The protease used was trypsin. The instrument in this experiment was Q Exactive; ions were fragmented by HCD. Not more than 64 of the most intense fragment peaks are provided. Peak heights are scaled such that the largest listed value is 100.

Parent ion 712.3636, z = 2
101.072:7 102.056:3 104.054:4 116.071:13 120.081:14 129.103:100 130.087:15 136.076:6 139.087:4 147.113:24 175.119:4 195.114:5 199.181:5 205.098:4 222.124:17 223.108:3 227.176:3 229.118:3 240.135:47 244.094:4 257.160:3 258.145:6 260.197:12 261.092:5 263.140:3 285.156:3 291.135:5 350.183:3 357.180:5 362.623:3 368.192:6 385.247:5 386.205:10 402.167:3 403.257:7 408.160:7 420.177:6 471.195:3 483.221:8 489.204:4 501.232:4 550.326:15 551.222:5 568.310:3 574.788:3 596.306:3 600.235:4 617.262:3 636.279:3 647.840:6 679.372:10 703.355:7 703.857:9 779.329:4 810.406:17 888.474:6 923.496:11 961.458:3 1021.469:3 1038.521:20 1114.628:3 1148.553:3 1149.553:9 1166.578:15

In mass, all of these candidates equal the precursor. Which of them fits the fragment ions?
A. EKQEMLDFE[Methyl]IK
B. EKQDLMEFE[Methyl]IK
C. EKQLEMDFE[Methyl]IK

It's B: EKQDLMEFE[Methyl]IK. The counts of b and y ions that match are 10 for A, 14 for B and 10 for C.

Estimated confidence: high, 90%
Annotated peaks:
- immonium Q, 101.072
- a1, 102.056
- immonium M, 104.054
- immonium F, 120.081
- y1-H2O, 129.103
- y1-NH3, 130.087
- y1, 147.113
- internal DL, 229.118
- b2-H2O, 240.135
- internal QD, 244.094
- internal KQ, 257.160
- b2, 258.145
- y2, 260.197
- internal ME, 261.092
- internal FE[Methyl]-CO, 263.140
- internal FE[Methyl], 291.135
- internal QDL, 357.180
- b3-H2O, 368.192
- y3-H2O, 385.247
- b3, 386.205
- internal EFE[Methyl]-H2O, 402.167
- y3, 403.257
- internal MEF, 408.160
- internal EFE[Methyl], 420.177
- b4-H2O, 483.221
- internal DLME, 489.204
- b4, 501.232
- y4, 550.326
- internal MEFE[Methyl], 551.222
- y9-H2O 2+, 574.788
- b5-H2O, 596.306
- y10 2+, 647.840
- y5, 679.372
- p-H2O 2+, 703.355
- p-H2O 2+ isotope, 703.857
- y6, 810.406
- y7, 923.496
- b8, 1021.469
- y8, 1038.521
- y9-NH3, 1149.553
- y9, 1166.578